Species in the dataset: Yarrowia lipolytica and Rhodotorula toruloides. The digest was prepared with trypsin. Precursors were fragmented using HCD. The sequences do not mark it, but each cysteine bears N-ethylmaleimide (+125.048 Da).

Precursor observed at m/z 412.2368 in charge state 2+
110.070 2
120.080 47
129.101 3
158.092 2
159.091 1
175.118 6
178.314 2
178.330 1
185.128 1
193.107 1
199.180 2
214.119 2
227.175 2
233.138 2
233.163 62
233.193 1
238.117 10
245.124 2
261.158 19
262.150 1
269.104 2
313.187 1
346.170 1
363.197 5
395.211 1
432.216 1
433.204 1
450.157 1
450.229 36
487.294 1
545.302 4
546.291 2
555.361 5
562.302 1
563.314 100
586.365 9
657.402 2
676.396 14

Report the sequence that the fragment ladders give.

The precursor at m/z 412.2368 with charge 2+ has a neutral mass of 822.459 Da.

Starting from water plus a proton (19.018), the y series reads from the C-terminus:
y1 175.118: +156.100 = R
y2 262.150: +87.032 = S
y3 363.197: +101.047 = T
y4 450.229: +87.032 = S
y5 563.314: +113.085 = L/I
y6 676.396: +113.082 = L/I
From the final y ion to the whole peptide (MH+): 147.07 = F

The peptide assignment is FLLSTSR, for which the calculated mass is 822.460 Da. The steps do not tell L from I, so the letters chosen there are not shown by the ladders.

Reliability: firm, 99%
Annotated peaks:
| m/z | ion |
|---|---|
| 175.12 | y1 |
| 262.15 | y2 |
| 363.20 | y3 |
| 450.23 | y4 |
| 563.31 | y5 |
| 676.40 | y6 |
| 261.16 | b2 |
| 158.09 | y1-NH3 |
| 245.12 | y2-NH3 |
| 346.17 | y3-NH3 |
| 432.22 | y4-H2O |
| 433.20 | y4-NH3 |
| 545.30 | y5-H2O |
| 546.29 | y5-NH3 |
| 233.16 | a2 |
| 199.18 | int. LL-CO |
| 227.18 | int. LL |
| 120.08 | imm(F) |